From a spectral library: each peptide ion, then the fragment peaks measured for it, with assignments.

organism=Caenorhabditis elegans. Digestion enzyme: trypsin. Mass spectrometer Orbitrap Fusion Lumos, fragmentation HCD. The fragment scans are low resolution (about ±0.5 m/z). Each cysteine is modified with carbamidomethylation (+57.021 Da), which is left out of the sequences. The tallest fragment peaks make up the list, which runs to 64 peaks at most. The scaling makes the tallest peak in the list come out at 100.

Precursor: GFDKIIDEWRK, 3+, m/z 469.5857
BEGIN PEAKS
205.16 = 19 = b(2)
226.10 = 28
227.17 = 8
244.14 = 31
245.19 = 18
267.33 = 11
300.74 = 63
303.21 = 9 = y(2)
309.92 = 20 = y(4)^2
320.21 = 8 = b(3)
324.02 = 11
329.31 = 10
339.24 = 12
340.30 = 6
349.94 = 6
357.33 = 27
361.19 = 14
367.28 = 25 = y(5)^2
399.32 = 8
401.74 = 6 = y(9)^3
407.81 = 6
423.71 = 8 = y(6)^2
426.95 = 20
444.68 = 6
448.33 = 14 = b(4)
450.71 = 37 = y(10)^3 or b(8)-18^2
458.06 = 9
463.82 = 15 = parent-18^3
466.48 = 8
472.28 = 12
480.54 = 36 = y(7)^2
481.97 = 8
489.35 = 45 = y(3)
490.27 = 16 = y(3) isotope
521.39 = 6
533.37 = 6
535.51 = 8 = y(8)-18^2
538.08 = 7
543.29 = 12
544.32 = 30
545.18 = 12
561.36 = 37 = b(5)
585.39 = 12
587.50 = 18
590.60 = 13
593.16 = 21
600.34 = 6 = y(4)-18
602.01 = 100 = y(9)^2
605.33 = 10
618.48 = 40 = y(4)
619.52 = 7 = y(4) isotope
639.87 = 6
644.08 = 13
699.58 = 7
700.28 = 7
718.41 = 7
733.36 = 66 = y(5)
734.38 = 20 = y(5) isotope
789.39 = 8 = b(7)
831.48 = 6
846.44 = 61 = y(6)
847.37 = 17 = y(6) isotope
959.52 = 31 = y(7)
960.61 = 10 = y(7) isotope
END PEAKS
Confidence: secure, 99%

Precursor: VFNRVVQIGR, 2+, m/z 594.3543
BEGIN PEAKS
210.04 = 10
215.25 = 7 = y(2)-17
219.16 = 11 = a(2)
221.08 = 12
222.07 = 9
232.23 = 7 = y(2)
247.20 = 6 = b(2)
281.14 = 7
282.09 = 6
285.12 = 21
286.12 = 11
299.06 = 10
300.17 = 7
345.33 = 8 = y(3)
355.10 = 67
356.05 = 100
402.06 = 6
416.05 = 7
419.96 = 6
462.80 = 6
473.32 = 7 = y(4)
489.11 = 7
500.08 = 8 = b(4)-17
507.01 = 18
516.33 = 5
517.19 = 9 = b(4)
527.61 = 5
533.03 = 7
534.10 = 7
536.23 = 6
543.41 = 7
545.87 = 6
547.86 = 68
553.35 = 5
557.10 = 8
568.26 = 5
571.32 = 7
572.60 = 26 = y(5)
573.71 = 8 = y(5) isotope
576.98 = 10
580.35 = 9
582.21 = 17
585.73 = 36 = parent-18^2
587.15 = 6
589.94 = 13
591.83 = 6
624.47 = 7
630.38 = 9
639.11 = 9
653.08 = 8
671.70 = 18
681.38 = 6
685.07 = 9
699.79 = 6
715.31 = 12 = b(6)
724.08 = 6
727.27 = 6
759.98 = 5
810.69 = 9
843.55 = 12 = b(7)
924.55 = 17 = y(8)-17
956.51 = 11 = b(8)
1013.61 = 11 = b(9)
1071.43 = 6
END PEAKS
Confidence: secure, 99%

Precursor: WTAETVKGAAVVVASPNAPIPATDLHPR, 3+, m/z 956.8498
BEGIN PEAKS
212.18 = 18
272.18 = 17 = y(2)
283.21 = 23
370.10 = 12
445.01 = 10
453.79 = 16 = y(8)^2
494.29 = 11
522.22 = 15 = y(4)
557.99 = 14 = b(11)^2
559.04 = 11
593.40 = 10
594.35 = 15 = y(11)^2
607.47 = 17 = b(12)^2
608.27 = 11
655.62 = 10
656.83 = 14 = b(13)^2
686.40 = 10
692.64 = 11 = b(14)^2
700.01 = 61 = y(13)^2
743.36 = 13 = y(14)^2
783.40 = 12
794.31 = 10
876.53 = 13
877.41 = 17
884.29 = 11
888.85 = 17
897.71 = 11
906.68 = 100 = y(8)
916.20 = 10
923.40 = 9
927.60 = 14 = y(18)^2
932.60 = 12
934.79 = 24
940.37 = 13
942.09 = 23
942.69 = 12
948.01 = 11
950.92 = 29 = parent-18^3
954.24 = 12
978.38 = 10
983.84 = 11
1015.50 = 21 = b(10)
1019.56 = 10 = y(9)
1024.59 = 11
1027.25 = 23 = y(21)^2
1037.75 = 10
1053.37 = 12
1062.75 = 10
1065.21 = 16
1080.33 = 10
1099.40 = 11
1113.48 = 12
1114.63 = 21 = b(11)
1116.59 = 91 = y(10)
1117.85 = 21
1131.82 = 10 = y(23)-18^2
1138.61 = 10
1175.40 = 10
1187.61 = 10 = y(11)
1213.74 = 32 = b(12)
1214.63 = 10 = b(12) isotope
1312.73 = 15 = b(13)
1383.84 = 10 = b(14)
1398.91 = 51 = y(13)
END PEAKS
Confidence: secure, 99%

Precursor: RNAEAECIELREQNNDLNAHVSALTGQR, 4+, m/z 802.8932
BEGIN PEAKS
203.14 = 6
314.20 = 6 = a(3)
461.36 = 6 = y(4)
484.82 = 29 = y(9)^2
485.70 = 9
520.43 = 13 = y(10)^2
530.38 = 10
574.31 = 8 = y(5)
577.58 = 11 = y(11)^2
634.10 = 26 = y(12)^2
635.53 = 6
645.34 = 12 = y(6)
658.35 = 9
671.38 = 10 = b(6)
713.13 = 15 = y(19)^3
732.50 = 81 = y(7)
733.48 = 19 = y(7) isotope
747.95 = 25
748.60 = 6 = y(14)^2
778.46 = 18
779.40 = 5
780.45 = 10
784.41 = 50
788.08 = 12
788.71 = 6
789.43 = 14
792.59 = 6
793.75 = 98 = y(21)^3 or b(20)^3
795.15 = 9
798.79 = 100 = parent-18^4
799.79 = 13
817.40 = 11
826.68 = 76 = b(21)^3
831.52 = 47 = y(8)
832.61 = 19 = y(8) isotope
847.05 = 13 = y(22)^3
849.79 = 11
855.72 = 37 = b(22)^3
873.44 = 16
879.30 = 22 = b(23)^3
890.36 = 39
913.77 = 6 = y(24)^3
914.58 = 8 = b(15)^2
917.13 = 10 = b(24)^3
922.57 = 6
943.92 = 9
968.57 = 14 = y(9)
969.59 = 8 = y(9) isotope
971.94 = 33 = b(16)^2
972.71 = 32
973.54 = 6
989.48 = 7
1028.87 = 31 = b(17)^2
1073.37 = 11 = b(9)
1076.39 = 15
1077.07 = 8
1086.03 = 26
1107.40 = 33
1112.45 = 9
1120.82 = 32 = b(19)^2
1121.59 = 82
1189.71 = 5
1205.59 = 6
1292.59 = 10
END PEAKS
Confidence: secure, 99%

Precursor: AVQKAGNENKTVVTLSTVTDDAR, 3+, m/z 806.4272
BEGIN PEAKS
210.06 = 10
239.15 = 11
246.15 = 50 = y(2)
257.14 = 11
299.18 = 28 = b(3)
361.18 = 10 = y(3)
427.39 = 13 = b(4)
498.35 = 22 = b(5)
527.21 = 15
554.00 = 14
562.28 = 18 = b(11)-18^2
562.97 = 11
571.27 = 27 = b(11)^2
571.92 = 18
577.26 = 45 = y(5)
595.62 = 11
598.81 = 15
607.18 = 22
612.22 = 33
620.87 = 14 = b(12)^2
621.68 = 27
647.93 = 13
654.02 = 11
657.17 = 10
661.29 = 10
662.21 = 18
670.48 = 27 = b(13)^2
671.15 = 14
676.36 = 25 = y(6)
677.28 = 12 = y(6) isotope
683.60 = 10
712.48 = 15
721.01 = 13 = b(14)^2
738.33 = 11
742.00 = 11
744.00 = 11
750.12 = 12
764.36 = 20
768.99 = 13
777.48 = 73 = y(7) or b(15)^2
778.47 = 21
795.18 = 12
797.47 = 16
799.50 = 11
800.85 = 59
812.38 = 11
814.25 = 14
820.84 = 10 = b(16)^2
864.33 = 100 = y(8)
865.52 = 52 = y(8) isotope
912.44 = 18 = b(9)
960.67 = 31 = y(18)^2
977.52 = 39 = y(9)
978.48 = 24 = y(9) isotope
996.34 = 45 = y(19)^2
1040.51 = 12 = b(10)
1051.93 = 11
1060.55 = 37 = y(20)^2
1078.55 = 62 = y(10)
1079.54 = 56
1177.53 = 52 = y(11)
1178.50 = 33 = y(11) isotope
1276.82 = 17 = y(12)
1277.75 = 15 = y(12) isotope
END PEAKS
Confidence: secure, 99%

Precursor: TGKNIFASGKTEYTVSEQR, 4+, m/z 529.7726
BEGIN PEAKS
243.71 = 9
260.09 = 10
286.22 = 4 = y(2)-17
294.85 = 19
303.29 = 23 = y(2)
308.93 = 6
310.06 = 4
317.25 = 29
317.91 = 6
331.28 = 8 = b(6)^2
352.89 = 6
401.25 = 10 = b(4)
410.61 = 5
432.27 = 13 = y(3)
435.59 = 6
447.84 = 5
485.18 = 5
486.32 = 7
488.44 = 5
493.97 = 4
495.09 = 6
501.06 = 4
502.14 = 5
503.26 = 9 = b(10)^2
514.39 = 29 = b(5)
515.41 = 6 = b(5) isotope
518.06 = 6
519.34 = 100 = y(4)
520.41 = 20 = y(4) isotope
524.35 = 10
525.55 = 6
551.70 = 6
574.41 = 7
580.62 = 10
583.60 = 11
589.89 = 27
609.08 = 7
615.35 = 8
618.29 = 44 = y(5) or b(12)^2
619.43 = 10
620.48 = 5
627.52 = 5
645.70 = 4
649.43 = 10 = y(11)^2
659.31 = 4
661.48 = 11 = b(6)
662.46 = 7
668.57 = 5
684.17 = 6
686.04 = 5
690.69 = 5
693.18 = 22 = y(12)^2
699.86 = 19
719.72 = 28
728.39 = 19 = y(13)^2
729.24 = 17
732.47 = 15 = b(7)
740.88 = 13
741.52 = 14
750.24 = 24 = b(14)^2
820.40 = 5
838.44 = 6
1112.48 = 7 = y(9)
1113.43 = 7
END PEAKS
Confidence: secure, 99%